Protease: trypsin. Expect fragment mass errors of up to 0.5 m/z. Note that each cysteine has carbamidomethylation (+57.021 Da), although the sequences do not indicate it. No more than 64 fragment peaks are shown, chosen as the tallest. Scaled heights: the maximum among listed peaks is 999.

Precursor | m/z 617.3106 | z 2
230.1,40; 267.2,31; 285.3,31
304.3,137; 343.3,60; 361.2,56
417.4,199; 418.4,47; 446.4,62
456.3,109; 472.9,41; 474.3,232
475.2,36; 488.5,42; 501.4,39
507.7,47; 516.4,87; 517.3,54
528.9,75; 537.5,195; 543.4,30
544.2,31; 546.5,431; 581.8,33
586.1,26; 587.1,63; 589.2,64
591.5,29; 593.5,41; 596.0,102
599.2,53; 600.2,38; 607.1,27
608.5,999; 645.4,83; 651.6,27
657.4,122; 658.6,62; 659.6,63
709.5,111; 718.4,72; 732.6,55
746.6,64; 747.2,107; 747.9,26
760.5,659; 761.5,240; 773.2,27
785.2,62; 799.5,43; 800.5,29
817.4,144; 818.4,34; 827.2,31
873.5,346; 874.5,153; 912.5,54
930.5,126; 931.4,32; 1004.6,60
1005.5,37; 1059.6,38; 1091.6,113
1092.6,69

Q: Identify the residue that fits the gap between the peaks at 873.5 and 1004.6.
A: The separation is 131.1, consistent with methionine (M) at residue mass 131.0.

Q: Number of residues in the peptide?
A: Length: 11 residues.

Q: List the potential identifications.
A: AASMIDEVLER
Estimated confidence: confident

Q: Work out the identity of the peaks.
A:
230.1	b(3)
304.3	y(2)
343.3	b(4)-H2O
361.2	b(4)
417.4	y(3)
418.4	y(3) 13C
456.3	b(5)-H2O
474.3	b(5)
475.2	b(5) 13C
516.4	y(4)
537.5	y(9)-H2O++
546.5	y(9)++
581.8	y(10)++
589.2	b(6)
608.5	p-H2O++
645.4	y(5)
718.4	b(7)
760.5	y(6)
761.5	y(6) 13C
799.5	b(8)-H2O
817.4	b(8)
818.4	b(8) 13C
873.5	y(7)
874.5	y(7) 13C
912.5	b(9)-H2O
930.5	b(9)
931.4	b(9) 13C
1004.6	y(8)
1005.5	y(8) 13C
1059.6	b(10)
1091.6	y(9)
1092.6	y(9) 13C

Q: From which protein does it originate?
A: Glutamate receptor-interacting protein 1 (CGI_10026499, K1S0N3), residues 981 to 991 (shared; other genes: 1).

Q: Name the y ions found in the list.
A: y2, y3, y4, y5, y6, y7, y8, y9 and y10.

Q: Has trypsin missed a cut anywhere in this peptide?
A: No missed cleavages.

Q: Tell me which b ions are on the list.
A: b3, b4, b5, b6, b7, b8, b9 and b10.